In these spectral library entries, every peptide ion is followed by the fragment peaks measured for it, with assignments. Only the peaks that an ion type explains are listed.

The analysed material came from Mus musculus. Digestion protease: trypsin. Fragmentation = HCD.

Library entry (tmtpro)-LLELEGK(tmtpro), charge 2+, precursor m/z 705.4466
243.134  4 "int LE"
305.215  33 "tag ion"
390.304  31 "a1"
418.299  100 "b1"
451.321  20 "y1"
503.389  6 "a2"
508.343  86 "y2"
531.384  50 "b2"
619.374  6 "y3-18"
632.431  11 "a3"
637.385  52 "y3"
660.426  90 "b3"
696.443  24 "parent-18^2"
745.516  7 "a4"
750.470  66 "y4"
773.511  53 "b4"
861.503  10 "y5-18"
874.560  7 "a5"
879.512  55 "y5"
902.553  86 "b5"
959.574  17 "b6"
992.596  90 "y6"
Reliability: 99%

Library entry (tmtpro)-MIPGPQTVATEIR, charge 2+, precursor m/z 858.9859
155.082  1 "int PG"
158.092  1 "y1-17"
175.119  7 "y1"
226.119  2 "int PQ"
271.177  1 "y2-17"
288.203  11 "y2"
305.214  5 "tag ion"
380.193  3 "int PGPQ"
408.260  7 "a1"
436.255  41 "b1"
518.292  2 "y4"
521.345  8 "a2"
549.340  41 "b2"
584.819  3 "y11^2"
589.331  3 "y5"
641.361  1 "y12^2"
688.400  2 "y6"
703.414  3 "b4"
789.447  2 "y7"
849.981  3 "parent-18^2"
928.526  2 "b6"
1014.557  3 "y9"
1029.574  1 "b7"
1071.579  7 "y10"
1128.644  2 "b8"
1150.623  2 "y11-18"
1151.607  4 "y11-17"
1168.632  100 "y11"
1199.681  2 "b9"
1281.718  15 "y12"
1429.774  3 "b11"
Reliability: 99%

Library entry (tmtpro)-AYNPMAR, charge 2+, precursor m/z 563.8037
136.076  9 "Imm-Y"
158.093  16 "y1-17"
175.119  65 "y1"
229.130  12 "y2-17"
246.156  6 "y2"
300.138  5 "int PMA"
305.215  10 "tag ion"
376.252  22 "b1"
457.224  21 "y4-17"
474.250  17 "y4"
539.316  17 "b2"
554.800  6 "parent-18^2"
571.266  12 "y5-17"
588.293  7 "y5"
625.365  5 "a3"
653.358  100 "b3"
750.412  5 "b4"
751.356  18 "y6"
853.457  6 "a5"
881.452  20 "b5"
952.495  15 "b6"
Reliability: 99%

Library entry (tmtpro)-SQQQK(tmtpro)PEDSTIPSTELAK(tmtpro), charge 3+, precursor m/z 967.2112
305.214  8 "tag ion"
392.247  6 "b1"
415.182  3 "int PSTE"
451.320  22 "y1"
520.306  4 "b2"
522.357  21 "y2"
525.313  6 "y7^2"
528.266  2 "int PSTEL"
604.866  27 "b5^2"
635.441  15 "y3"
648.363  4 "b3"
717.914  6 "b7^2"
764.485  6 "y4"
775.427  31 "b8^2"
818.943  6 "b9^2"
860.462  13 "b10-18^2"
865.531  7 "y5"
869.467  33 "b10^2"
917.004  14 "b11-18^2"
917.504  17 "b11-17^2"
926.009  43 "b11^2"
952.563  7 "y6"
961.207  3 "parent-18^3"
961.542  10 "parent-17^3"
1031.609  3 "y7-18"
1049.616  100 "y7"
1133.100  4 "b15^2"
1162.699  6 "y8"
1208.725  13 "b5"
1350.782  12 "y10"
1465.811  2 "y11"
1549.851  4 "b8"
1673.883  2 "y13-18"
1691.899  12 "y13"
1737.926  3 "b10"
1851.012  8 "b11"
Reliability: 99%

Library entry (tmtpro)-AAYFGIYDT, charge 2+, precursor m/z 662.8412
120.066  2 "y1"
120.081  19 "Imm-F"
136.076  44 "Imm-Y"
217.082  38 "y2-18"
235.093  4 "y2"
251.103  5 "int YD-28"
279.098  10 "int YD"
305.215  2 "tag ion"
348.256  2 "a1"
376.252  9 "b1"
380.145  19 "y3-18"
398.156  1 "y3"
419.294  1 "a2"
447.289  14 "b2"
582.357  5 "a3"
610.352  32 "b3"
653.834  1 "parent-18^2"
729.426  4 "a4"
757.421  16 "b4"
814.441  100 "b5"
899.531  14 "a6"
927.526  41 "b6"
1062.596  1 "a7"
1090.589  5 "b7"
Reliability: 99%